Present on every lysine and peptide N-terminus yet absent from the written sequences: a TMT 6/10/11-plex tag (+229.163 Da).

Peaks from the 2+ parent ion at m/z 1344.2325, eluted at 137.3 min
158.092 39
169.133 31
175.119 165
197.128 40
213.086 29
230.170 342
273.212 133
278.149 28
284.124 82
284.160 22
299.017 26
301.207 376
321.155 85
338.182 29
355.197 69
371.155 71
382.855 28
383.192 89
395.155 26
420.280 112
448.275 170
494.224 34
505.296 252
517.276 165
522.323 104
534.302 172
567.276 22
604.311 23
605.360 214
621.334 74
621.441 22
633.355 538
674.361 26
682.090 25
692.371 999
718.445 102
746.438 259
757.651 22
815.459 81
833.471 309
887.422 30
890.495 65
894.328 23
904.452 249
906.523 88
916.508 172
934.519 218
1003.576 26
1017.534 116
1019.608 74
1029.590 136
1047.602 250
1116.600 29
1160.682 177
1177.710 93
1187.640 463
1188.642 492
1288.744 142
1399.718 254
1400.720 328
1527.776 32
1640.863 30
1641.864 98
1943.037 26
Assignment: AFGQLSTLLQPDAVLPDASPVYR - high, 99%
Modified residues: only the fixed ones | Calculated monoisotopic mass: 2686.4533 Da | Precursor mass error: -1.1 ppm | Bond coverage: 19 of 22 | Protein: Aldehyde oxidase 1 (AOX1, Q9VF53) | Residues: 465-487 | Organism: Drosophila melanogaster | Observed mass: 2686.450 Da | Stretches of unproven order: P11-D12, P16-D17, P20-V21
Peak annotations: 158.092: y1-NH3 | 169.133: int. PV-CO | 175.119: y1 | 197.128: int. PV | 213.086: int. PD | 230.170: intact tag | 273.212: a1 | 284.124: int. PDA | 284.160: int. SPV | 301.207: b1 | 321.155: y2-NH3 | 338.182: y2 | 355.197: int. ASPV | 371.155: int. PDAS | 383.192: int. PDAV | 420.280: a2 | 448.275: b2 | 505.296: b3 | 517.276: y4-NH3 | 534.302: y4 | 567.276: int. PDASPV | 604.311: y5-NH3 | 605.360: a4 | 621.334: y5 | 633.355: b4 | 674.361: y6-H2O | 692.371: y6 | 718.445: a5 | 746.438: b5 | 815.459: b6-H2O | 833.471: b6 | 887.422: y8-NH3 | 904.452: y8 | 906.523: a7 | 916.508: b7-H2O | 934.519: b7 | 1017.534: y9 | 1019.608: a8 | 1029.590: b8-H2O | 1047.602: b8 | 1116.600: y10 | 1160.682: b9 | 1187.640: y11 | 1188.642: y11 iso1 | 1288.744: b10 | 1399.718: y13 | 1400.720: y13 iso1 | 1527.776: y14 | 1640.863: y15

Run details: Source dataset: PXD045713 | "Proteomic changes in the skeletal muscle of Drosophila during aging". In terms of species, the sample is from Drosophila melanogaster. Experimental condition: run type: fraction series; strain: w1118; material: thorax (skeletal muscle), male; mixed conditions: age 1 week and 8 weeks; fraction: 7. The digesting enzyme was trypsin. Data were collected with HCD fragmentation on Orbitrap Fusion.